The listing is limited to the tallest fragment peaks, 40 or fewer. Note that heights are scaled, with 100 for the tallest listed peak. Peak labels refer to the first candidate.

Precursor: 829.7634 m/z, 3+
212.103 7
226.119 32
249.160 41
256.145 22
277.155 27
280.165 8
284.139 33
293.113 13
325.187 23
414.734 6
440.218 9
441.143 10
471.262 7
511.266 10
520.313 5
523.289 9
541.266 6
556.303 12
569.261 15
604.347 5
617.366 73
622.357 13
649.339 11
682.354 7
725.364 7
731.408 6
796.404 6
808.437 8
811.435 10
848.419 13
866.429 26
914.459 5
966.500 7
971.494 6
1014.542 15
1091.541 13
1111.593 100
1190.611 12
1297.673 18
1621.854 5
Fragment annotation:
* 212.103 = int. PN
* 226.119 = int. PQ
* 249.160 = a2
* 256.145 = int. WP-28
* 277.155 = b2
* 284.139 = int. WP
* 293.113 = int. YE
* 325.187 = int. PQV
* 414.734 = y7^2
* 440.218 = b3
* 471.262 = int. PPYI
* 511.266 = int. PQVW
* 520.313 = y4
* 523.289 = int. PSLPQ
* 541.266 = a4
* 556.303 = y9^2
* 569.261 = b4
* 617.366 = y5
* 622.357 = int. PSLPQV
* 649.339 = y10^2
* 682.354 = int. PNPPYI
* 731.408 = y6
* 811.435 = y13^2
* 848.419 = b7-18
* 866.429 = b7
* 1014.542 = y8
* 1091.541 = b9
* 1111.593 = y9
* 1190.611 = b10
* 1297.673 = y10
* 1621.854 = y13
Leading candidate: YIYEPSLPQVWPWPNPPYIK
Conf.: 99%
Mods: none; Formula: C125H171N25O29; Intensity explained: 90%; Cleavage: one end was not made by the enzyme; Residues whose order the peaks leave open: Y1-I2, P5-L7, P8-Q9, P17-K20

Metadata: Source species: Psylliodes chrysocephalus. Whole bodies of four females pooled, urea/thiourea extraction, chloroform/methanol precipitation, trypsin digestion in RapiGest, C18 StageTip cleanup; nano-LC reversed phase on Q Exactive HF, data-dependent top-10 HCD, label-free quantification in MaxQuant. Conditions of this sample: material: whole body, adult females (pool of 4). Proteins were digested with trypsin. Fragmentation | HCD.